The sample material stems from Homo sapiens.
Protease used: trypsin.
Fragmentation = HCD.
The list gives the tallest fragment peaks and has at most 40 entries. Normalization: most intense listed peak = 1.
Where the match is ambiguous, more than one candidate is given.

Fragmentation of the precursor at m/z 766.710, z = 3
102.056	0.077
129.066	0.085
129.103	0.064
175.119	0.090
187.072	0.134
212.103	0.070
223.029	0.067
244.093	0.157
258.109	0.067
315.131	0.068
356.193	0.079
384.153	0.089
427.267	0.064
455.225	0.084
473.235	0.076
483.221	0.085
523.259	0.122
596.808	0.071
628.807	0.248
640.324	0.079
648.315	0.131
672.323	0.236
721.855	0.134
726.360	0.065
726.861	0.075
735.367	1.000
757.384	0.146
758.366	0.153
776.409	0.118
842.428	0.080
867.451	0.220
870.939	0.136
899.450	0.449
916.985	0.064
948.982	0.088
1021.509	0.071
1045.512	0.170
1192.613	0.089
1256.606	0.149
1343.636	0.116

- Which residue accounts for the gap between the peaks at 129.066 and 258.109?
  Subtraction gives 129.043, which matches the residue mass of glutamate (E) (129.043).

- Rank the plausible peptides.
  1. AGEGSVGGGLAVSPNPGDKPM[Oxidation]TQR	very strong

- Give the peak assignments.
  102.056 → Imm-E
129.066 → b(2)
175.119 → y(1)
187.072 → internal GE
212.103 → internal PN
244.093 → internal GEG
258.109 → b(3)
315.131 → b(4)
384.153 → b(5)-H2O
483.221 → b(6)-H2O
523.259 → y(9)++
596.808 → y(11)-CH4SO++
628.807 → y(11)++
640.324 → y(12)-CH4SO++
648.315 → y(5)
672.323 → y(12)++
721.855 → y(13)++
757.384 → y(14)++
776.409 → y(6)
842.428 → y(16)++
867.451 → y(18)-CH4SO++
870.939 → y(17)++
899.450 → y(18)++
916.985 → y(19)-CH4SO++
948.982 → y(19)++
1045.512 → y(9)
1192.613 → y(11)-CH4SO
1256.606 → y(11)
1343.636 → y(12)

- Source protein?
  Membrane protein FAM174A (FAM174A, Q8TBP5), residues 100 to 123.

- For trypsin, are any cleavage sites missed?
  No missed sites.